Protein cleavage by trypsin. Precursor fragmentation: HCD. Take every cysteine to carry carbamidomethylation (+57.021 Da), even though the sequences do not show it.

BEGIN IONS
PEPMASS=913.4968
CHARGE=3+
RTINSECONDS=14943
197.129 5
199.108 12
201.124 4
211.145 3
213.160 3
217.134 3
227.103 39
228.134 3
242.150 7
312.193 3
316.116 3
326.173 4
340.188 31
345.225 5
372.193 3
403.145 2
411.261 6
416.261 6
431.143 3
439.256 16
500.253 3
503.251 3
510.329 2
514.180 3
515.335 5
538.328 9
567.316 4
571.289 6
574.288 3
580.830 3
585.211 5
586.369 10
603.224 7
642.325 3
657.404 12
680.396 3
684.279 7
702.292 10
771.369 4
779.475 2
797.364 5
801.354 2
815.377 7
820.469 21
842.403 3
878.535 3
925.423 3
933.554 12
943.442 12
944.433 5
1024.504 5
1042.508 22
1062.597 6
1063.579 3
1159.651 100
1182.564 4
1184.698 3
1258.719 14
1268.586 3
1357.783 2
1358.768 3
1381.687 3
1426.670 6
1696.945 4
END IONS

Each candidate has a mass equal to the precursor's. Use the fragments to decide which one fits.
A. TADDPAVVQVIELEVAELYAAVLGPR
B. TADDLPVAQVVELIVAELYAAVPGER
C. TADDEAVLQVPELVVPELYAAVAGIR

Pick C, TADDEAVLQVPELVVPELYAAVAGIR.

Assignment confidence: confident, 99%
Fragment matches:
345.225,y3
416.261,y4
515.335,y5
586.369,y6
657.404,y7
820.469,y8
933.554,y9
1062.597,y10
1159.651,y11
1258.719,y12
1357.783,y13
1696.945,y16
403.145,b4
603.224,b6
702.292,b7
815.377,b8
943.442,b9
1042.508,b10
1268.586,b12
1381.687,b13
514.180,b5-H2O
585.211,b6-H2O
684.279,b7-H2O
797.364,b8-H2O
925.423,b9-H2O
1024.504,b10-H2O
197.129,VP internal
199.108,PE-CO internal
213.160,VL internal
227.103,PE internal
228.134,QV internal
242.150,LQ internal
316.116,DEA internal
326.173,VPE internal
340.188,PEL internal
431.143,ADDE internal
439.256,VPEL internal
503.251,PELY internal
538.328,PELVV internal
574.288,PELYA internal